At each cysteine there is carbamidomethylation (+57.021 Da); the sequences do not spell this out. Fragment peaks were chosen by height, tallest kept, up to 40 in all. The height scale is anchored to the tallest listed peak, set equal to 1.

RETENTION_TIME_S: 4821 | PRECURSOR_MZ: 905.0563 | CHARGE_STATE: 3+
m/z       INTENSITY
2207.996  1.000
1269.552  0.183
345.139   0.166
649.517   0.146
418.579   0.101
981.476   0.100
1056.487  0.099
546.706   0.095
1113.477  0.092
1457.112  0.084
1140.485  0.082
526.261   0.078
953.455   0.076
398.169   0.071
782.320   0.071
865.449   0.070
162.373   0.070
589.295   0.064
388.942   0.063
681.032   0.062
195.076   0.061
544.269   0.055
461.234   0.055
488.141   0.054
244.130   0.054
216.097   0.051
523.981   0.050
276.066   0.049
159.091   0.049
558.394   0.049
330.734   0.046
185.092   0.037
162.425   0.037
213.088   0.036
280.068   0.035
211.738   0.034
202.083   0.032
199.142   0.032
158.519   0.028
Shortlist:
* ETDCPAGGDKVWQECDYLQQADK - 90%
Modified residues: only the fixed ones
Molecular formula: C113H169N31O43S2
Calculated monoisotopic mass: 2712.1432 Da
Error: +1.4 ppm
Bonds covered: 6 of 22
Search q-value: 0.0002
Marked peaks:
ion	m/z
imm. W	159.091
b(2)-H2O	213.088
y(2)-H2O	244.130
internal-DC	276.066
internal-PAGGD	398.169
y(4)	461.234
b(4)-H2O	488.141
internal-PAGGDK	526.261
y(5)	589.295
y(7)	865.449
y(9)	1140.485
y(10)	1269.552
y(19)	2207.996

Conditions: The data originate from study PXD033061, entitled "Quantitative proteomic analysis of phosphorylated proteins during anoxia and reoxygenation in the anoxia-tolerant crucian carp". Sampled organism(s): Carassius carassius. Conditions of this sample: material: brain; extract: phosphopeptides (TiO2 enrichment). Digestion was done with trypsin. The instrument was Q Exactive.